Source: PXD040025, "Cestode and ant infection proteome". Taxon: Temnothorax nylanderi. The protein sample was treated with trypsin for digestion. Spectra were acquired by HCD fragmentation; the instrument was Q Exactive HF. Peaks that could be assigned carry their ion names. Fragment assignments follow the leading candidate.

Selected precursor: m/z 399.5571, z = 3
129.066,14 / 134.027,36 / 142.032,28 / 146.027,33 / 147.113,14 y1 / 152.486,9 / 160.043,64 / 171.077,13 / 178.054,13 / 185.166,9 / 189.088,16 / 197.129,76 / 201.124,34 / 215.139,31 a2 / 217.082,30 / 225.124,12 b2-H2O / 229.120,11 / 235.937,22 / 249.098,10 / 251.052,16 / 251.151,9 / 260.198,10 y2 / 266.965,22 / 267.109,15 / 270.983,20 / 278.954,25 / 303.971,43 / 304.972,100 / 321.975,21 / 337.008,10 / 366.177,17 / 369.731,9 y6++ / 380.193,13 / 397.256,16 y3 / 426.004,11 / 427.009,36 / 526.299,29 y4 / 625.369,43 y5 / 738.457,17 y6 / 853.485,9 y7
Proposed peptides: {"ELTDLVEHLK": "confident, 99%"}
Modifications: none; Explained intensity: 20%; Backbone bonds with an ion: 7 of 9; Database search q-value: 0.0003; Observed mass: 1195.649 Da